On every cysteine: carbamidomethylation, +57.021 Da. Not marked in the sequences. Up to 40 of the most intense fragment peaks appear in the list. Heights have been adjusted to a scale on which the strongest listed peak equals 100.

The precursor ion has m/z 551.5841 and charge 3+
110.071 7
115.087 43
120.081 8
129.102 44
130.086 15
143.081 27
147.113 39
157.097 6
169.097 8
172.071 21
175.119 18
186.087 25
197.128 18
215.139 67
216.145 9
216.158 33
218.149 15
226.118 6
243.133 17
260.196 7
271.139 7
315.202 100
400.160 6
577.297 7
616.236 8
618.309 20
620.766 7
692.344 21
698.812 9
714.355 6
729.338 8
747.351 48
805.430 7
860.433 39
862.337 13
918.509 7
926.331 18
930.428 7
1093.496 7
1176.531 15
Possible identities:
- AANGVM(ox)YTDHFDPAK (99%)
Mods: oxidation on M6; Explained intensity: 46%; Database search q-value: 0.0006; Neutral mass: 1651.730 Da
Identified fragments:
147.113	y1
218.149	y2
315.202	y3
577.297	y5
714.355	y6
930.428	y8
1093.496	y9
620.766	y10(2+)
698.812	y12(2+)
143.081	b2
129.102	y1-18
130.086	y1-17
1176.531	y10-64
115.087	a2
271.139	internal NGV
400.160	internal DHF
110.071	Imm-H
120.081	Imm-F

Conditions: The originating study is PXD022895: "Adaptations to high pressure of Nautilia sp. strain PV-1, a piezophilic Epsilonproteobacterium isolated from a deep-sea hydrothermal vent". The sample material stems from Nautilia sp. PV-1. Recorded for this sample: strain: PV-1; material: cells; genome: NZ_CP026530. Protease for the digest: trypsin. Run on Q Exactive HF.